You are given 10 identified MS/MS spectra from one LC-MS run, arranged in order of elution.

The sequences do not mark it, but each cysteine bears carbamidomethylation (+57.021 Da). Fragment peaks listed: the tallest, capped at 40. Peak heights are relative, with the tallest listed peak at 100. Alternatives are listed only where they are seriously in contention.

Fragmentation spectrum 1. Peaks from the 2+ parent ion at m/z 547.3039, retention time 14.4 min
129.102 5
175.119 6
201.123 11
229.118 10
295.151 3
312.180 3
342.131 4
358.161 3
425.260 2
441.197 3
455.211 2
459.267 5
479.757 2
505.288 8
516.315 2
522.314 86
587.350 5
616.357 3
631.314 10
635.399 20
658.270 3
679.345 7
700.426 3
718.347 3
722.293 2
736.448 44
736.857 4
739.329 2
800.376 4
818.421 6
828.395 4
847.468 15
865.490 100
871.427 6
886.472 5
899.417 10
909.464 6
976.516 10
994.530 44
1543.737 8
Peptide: VEETLPIHR, 0.99
Molecular formula: C48H80N14O15
Share of listed intensity explained: 74%
Order taken from the database: none
Peak identities: [(175.119, "y1 +R"), (312.180, "y2 +H"), (425.260, "y3 +I"), (522.314, "y4 +P"), (635.399, "y5 +L"), (736.448, "y6 +T"), (865.490, "y7 +E"), (994.530, "y8 +E"), (229.118, "b2 +VE"), (358.161, "b3 +E"), (295.151, "y2-NH3"), (505.288, "y4-NH3"), (976.516, "y8-H2O"), (441.197, "b4-H2O"), (201.123, "a2")]

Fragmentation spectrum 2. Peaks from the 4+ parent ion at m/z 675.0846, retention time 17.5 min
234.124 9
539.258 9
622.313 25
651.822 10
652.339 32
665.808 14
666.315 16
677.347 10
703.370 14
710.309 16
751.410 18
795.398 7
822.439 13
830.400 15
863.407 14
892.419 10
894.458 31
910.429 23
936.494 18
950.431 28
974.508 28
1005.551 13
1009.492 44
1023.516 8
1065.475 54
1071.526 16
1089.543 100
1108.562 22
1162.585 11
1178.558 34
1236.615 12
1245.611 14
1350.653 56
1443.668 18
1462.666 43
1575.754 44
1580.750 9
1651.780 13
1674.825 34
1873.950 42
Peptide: [Acetyl]-SEGKEHLSIVICGHVDSGKSTTTGR, 0.90
Molecular formula: C111H185N35O41S
Share of listed intensity explained: 35%
Order taken from the database: S1-H6, L7-S8, S17-K19, S20-R25
Peak identities: [(622.313, "y6"), (894.458, "y9 +SGK"), (1009.492, "y10 +D"), (1108.562, "y11 +V"), (1245.611, "y12 +H"), (651.822, "y13^2 +G"), (1462.666, "y14 +C"), (1575.754, "y15 +I"), (1674.825, "y16 +V"), (710.309, "b6"), (910.429, "b8 +LS"), (1023.516, "b9 +I"), (795.398, "b14^2"), (892.419, "b8-H2O")]

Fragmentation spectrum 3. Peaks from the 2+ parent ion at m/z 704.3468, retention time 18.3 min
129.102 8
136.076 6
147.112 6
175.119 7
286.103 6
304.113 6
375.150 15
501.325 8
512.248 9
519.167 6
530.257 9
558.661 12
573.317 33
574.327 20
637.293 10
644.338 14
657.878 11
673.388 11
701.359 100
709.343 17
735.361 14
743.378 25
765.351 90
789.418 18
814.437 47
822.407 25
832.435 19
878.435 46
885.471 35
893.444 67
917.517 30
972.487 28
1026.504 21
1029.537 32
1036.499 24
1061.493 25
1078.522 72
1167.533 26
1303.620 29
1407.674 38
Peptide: LGSGGSALGAVESM[Oxidation]R, 0.90
Molecular formula: C56H98N18O22S
Share of listed intensity explained: 31%
Order taken from the database: L1-G5, S6-A7, G9-A10, V11-M14
Peak identities: [(175.119, "y1 +R"), (637.293, "y5"), (765.351, "y7 +GA"), (878.435, "y8 +L"), (1036.499, "y10 +SA"), (530.257, "b7"), (814.437, "y8-CH4SO"), (885.471, "y9-CH4SO"), (512.248, "b7-H2O"), (1407.674, "p")]

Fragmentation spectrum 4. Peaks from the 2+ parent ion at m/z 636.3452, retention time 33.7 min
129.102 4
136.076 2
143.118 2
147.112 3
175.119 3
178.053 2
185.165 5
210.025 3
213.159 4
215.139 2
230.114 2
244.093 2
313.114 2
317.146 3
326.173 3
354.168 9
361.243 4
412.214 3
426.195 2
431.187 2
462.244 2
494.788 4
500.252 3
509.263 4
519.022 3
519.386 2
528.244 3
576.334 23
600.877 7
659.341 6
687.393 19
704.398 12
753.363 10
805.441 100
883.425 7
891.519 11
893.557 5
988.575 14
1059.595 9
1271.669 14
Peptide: [Gln->pyro-Glu]-QELITQSQTLK, 0.99
Molecular formula: C55H94N14O20
Share of listed intensity explained: 52%
Order taken from the database: Q1-L3, S7-Q8, T9-L10
Peak identities: [(147.112, "y1 +K"), (361.243, "y3 +TL"), (576.334, "y5 +SQ"), (704.398, "y6 +Q"), (805.441, "y7 +T"), (354.168, "b3 +[Gln->pyro-Glu]-QEL"), (129.102, "y1-H2O"), (326.173, "a3"), (215.139, "int. IT"), (230.114, "int. TQ"), (317.146, "int. TQS")]

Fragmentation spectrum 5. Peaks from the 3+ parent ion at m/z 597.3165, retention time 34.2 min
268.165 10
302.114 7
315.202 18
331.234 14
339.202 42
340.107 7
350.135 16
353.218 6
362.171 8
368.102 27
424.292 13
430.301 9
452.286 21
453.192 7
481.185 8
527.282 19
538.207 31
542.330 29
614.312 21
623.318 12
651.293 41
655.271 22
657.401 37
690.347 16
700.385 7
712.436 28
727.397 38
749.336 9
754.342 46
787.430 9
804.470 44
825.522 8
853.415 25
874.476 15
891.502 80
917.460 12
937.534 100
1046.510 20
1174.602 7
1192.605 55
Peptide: KYSEM[Oxidation]VVPILSPDPAK, 0.90
Molecular formula: C81H132N18O25S
Share of listed intensity explained: 33%
Order taken from the database: K1-M5, P8-I9, P12-D13, P14-K16
Peak identities: [(315.202, "y3 +PAK"), (527.282, "y5 +PD"), (614.312, "y6 +S"), (727.397, "y7 +L"), (937.534, "y9 +PI"), (655.271, "b5"), (754.342, "b6 +V"), (853.415, "b7 +V"), (362.171, "b3-NH3"), (690.347, "b6-CH4SO")]

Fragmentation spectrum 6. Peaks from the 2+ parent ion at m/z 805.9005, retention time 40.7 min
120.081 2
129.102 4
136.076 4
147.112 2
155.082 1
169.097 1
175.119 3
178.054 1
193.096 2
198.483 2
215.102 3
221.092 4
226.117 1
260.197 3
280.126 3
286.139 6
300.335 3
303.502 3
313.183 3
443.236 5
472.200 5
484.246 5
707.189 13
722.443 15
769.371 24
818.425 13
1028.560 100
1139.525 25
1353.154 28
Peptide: YGSTSSPLSLENDIK, 0.90
Molecular formula: C69H111N17O27
Share of listed intensity explained: 49%
Order taken from the database: Y1-G2, S3-S6, P7-L8, S9-D13
Peak identities: [(147.112, "y1 +K"), (260.197, "y2 +I"), (818.425, "y7"), (1028.560, "y9 +PL"), (221.092, "b2 +YG"), (129.102, "y1-H2O"), (193.096, "a2"), (280.126, "a3"), (472.200, "int. LEND"), (136.076, "imm(Y)")]

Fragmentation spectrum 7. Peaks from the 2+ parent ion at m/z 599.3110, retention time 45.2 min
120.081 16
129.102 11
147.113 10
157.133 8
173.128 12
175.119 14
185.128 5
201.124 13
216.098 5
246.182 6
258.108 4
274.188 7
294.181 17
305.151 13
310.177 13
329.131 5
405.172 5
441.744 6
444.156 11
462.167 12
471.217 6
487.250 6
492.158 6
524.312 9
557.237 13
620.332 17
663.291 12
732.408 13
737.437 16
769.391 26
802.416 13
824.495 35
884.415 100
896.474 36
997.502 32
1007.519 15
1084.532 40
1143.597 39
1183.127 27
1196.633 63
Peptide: LSIDMNTIYK, 0.99
Molecular formula: C53H88N12O17S
Share of listed intensity explained: 41%
Order taken from the database: M5-N6, T7-I8
Peak identities: [(147.113, "y1 +K"), (310.177, "y2 +Y"), (524.312, "y4 +TI"), (769.391, "y6 +MN"), (884.415, "y7 +D"), (997.502, "y8 +I"), (1084.532, "y9 +S"), (201.124, "b2 +LS"), (129.102, "y1-H2O"), (620.332, "y5-H2O"), (173.128, "a2"), (462.167, "int. DMNT")]

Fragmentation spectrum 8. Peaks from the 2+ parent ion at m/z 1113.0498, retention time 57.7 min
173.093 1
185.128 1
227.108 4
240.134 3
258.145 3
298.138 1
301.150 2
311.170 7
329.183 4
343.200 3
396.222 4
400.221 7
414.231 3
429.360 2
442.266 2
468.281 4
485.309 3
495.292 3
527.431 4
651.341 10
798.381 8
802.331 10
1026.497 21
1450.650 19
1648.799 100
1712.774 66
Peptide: GVTALAPEAQNFDLM[Oxidation]YNQVK, 0.90
Molecular formula: C98H153N25O32S
Share of listed intensity explained: 78%
Order taken from the database: G1-T3, P7-F12, D13-L14, Y16-K20
Peak identities: [(651.341, "y5"), (798.381, "y6 +M[Oxidation]"), (1026.497, "y8 +DL"), (1712.774, "y14"), (258.145, "b3 +GVT"), (329.183, "b4 +A"), (442.266, "b5 +L"), (1648.799, "y14-CH4SO"), (240.134, "b3-H2O"), (311.170, "b4-H2O"), (495.292, "b6-H2O"), (173.093, "int. TA"), (185.128, "int. AL"), (298.138, "int. APE")]

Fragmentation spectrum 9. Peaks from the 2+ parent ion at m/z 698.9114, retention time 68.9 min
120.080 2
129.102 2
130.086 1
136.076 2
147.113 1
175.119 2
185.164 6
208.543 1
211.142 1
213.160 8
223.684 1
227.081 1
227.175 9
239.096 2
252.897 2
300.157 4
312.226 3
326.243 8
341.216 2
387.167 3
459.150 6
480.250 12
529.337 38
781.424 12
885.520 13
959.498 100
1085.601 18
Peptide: VLVAEAWVPTIAK, 0.90
Molecular formula: C67H109N15O17
Share of listed intensity explained: 37%
Order taken from the database: V1-L2, A4-E5, A6-V8, P9-A12
Peak identities: [(147.113, "y1 +K"), (529.337, "y5"), (885.520, "y8 +AWV"), (1085.601, "y10 +AE"), (213.160, "b2 +VL"), (312.226, "b3 +V"), (129.102, "y1-H2O"), (130.086, "y1-NH3"), (185.164, "a2"), (300.157, "int. VAE"), (387.167, "int. EAW")]

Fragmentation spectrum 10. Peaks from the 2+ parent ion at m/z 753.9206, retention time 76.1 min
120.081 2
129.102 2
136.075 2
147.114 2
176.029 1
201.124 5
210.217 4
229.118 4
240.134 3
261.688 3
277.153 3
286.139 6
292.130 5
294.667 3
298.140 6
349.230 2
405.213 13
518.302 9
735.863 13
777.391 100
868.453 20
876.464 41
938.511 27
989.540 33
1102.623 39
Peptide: LYQLLVPEAFASR, 0.90
Molecular formula: C71H111N17O19
Share of listed intensity explained: 73%
Order taken from the database: L1-Y2, P7-R13
Peak identities: [(777.391, "y7"), (876.464, "y8 +V"), (989.540, "y9 +L"), (1102.623, "y10 +L"), (277.153, "b2 +LY"), (405.213, "b3 +Q"), (518.302, "b4 +L"), (292.130, "int. YQ"), (298.140, "int. PEA"), (120.081, "imm(F)"), (136.075, "imm(Y)")]

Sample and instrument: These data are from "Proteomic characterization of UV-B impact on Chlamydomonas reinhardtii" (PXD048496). This sample is of Chlamydomonas reinhardtii origin. Sample details: material: cells, membrane-enriched pellet; treatment: UV-B; time: 16 h; medium: High Salt Medium. Protein cleavage by trypsin. The mass spectrometer used for acquisition was Q Exactive HF.